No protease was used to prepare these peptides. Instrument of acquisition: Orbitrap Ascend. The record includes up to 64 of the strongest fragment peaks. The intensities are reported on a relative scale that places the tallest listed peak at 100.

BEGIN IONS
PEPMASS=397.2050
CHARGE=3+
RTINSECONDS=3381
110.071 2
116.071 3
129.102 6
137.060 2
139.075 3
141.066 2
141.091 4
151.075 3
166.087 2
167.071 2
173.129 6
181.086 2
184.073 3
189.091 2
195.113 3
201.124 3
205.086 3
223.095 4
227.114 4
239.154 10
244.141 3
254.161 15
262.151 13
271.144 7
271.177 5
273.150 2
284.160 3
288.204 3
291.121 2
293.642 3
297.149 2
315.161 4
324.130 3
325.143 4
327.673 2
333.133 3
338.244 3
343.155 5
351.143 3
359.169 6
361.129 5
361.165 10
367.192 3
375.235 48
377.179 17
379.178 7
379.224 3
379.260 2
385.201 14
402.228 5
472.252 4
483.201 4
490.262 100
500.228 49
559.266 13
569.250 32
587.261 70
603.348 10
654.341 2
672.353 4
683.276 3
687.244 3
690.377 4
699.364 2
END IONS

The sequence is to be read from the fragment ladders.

The neutral mass calculated from the precursor m/z 397.2050 and charge 3+ is 1188.593 Da.

In the y series, reading runs from the C-terminus and begins at water plus a proton (19.018):
y2 288.204: +269.186 = a gap that could be L/I + R
y3 375.235: +87.031 = S
y4 490.262: +115.027 = D
y5 603.348: +113.086 = L/I
y6 690.377: +87.029 = S
Last y -> MH+ (whole peptide): 499.22 = an unassigned stretch

From the N-terminus, the b series, with one proton (1.007) as its origin:
b2 254.161: +253.154 = a gap that could be P + R
b3 385.201: +131.040 = M
b4 500.228: +115.027 = D
b5 587.261: +87.033 = S

Putting the steps together: [253.154 Da]MDSLDS[269.186 Da]. This is not a full sequence. Read L as L or I.

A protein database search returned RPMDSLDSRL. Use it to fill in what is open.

- RP: calculated 253.154, observed 253.154
- RL: calculated 269.185, observed 269.186
The whole peptide comes to 1188.592 Da, against 1188.593 measured.

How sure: high
Fragment assignments:
m/z 173.129: internal SL-CO
m/z 201.124: internal SL
m/z 244.141: internal SR
m/z 254.161: b2
m/z 271.177: y2-NH3
m/z 288.204: y2
m/z 359.169: internal DSR
m/z 367.192: b3-H2O
m/z 375.235: y3
m/z 385.201: b3
m/z 472.252: y4-H2O
m/z 483.201: b4-NH3
m/z 490.262: y4
m/z 500.228: b4
m/z 559.266: a5
m/z 569.250: b5-H2O
m/z 587.261: b5
m/z 603.348: y5
m/z 690.377: y6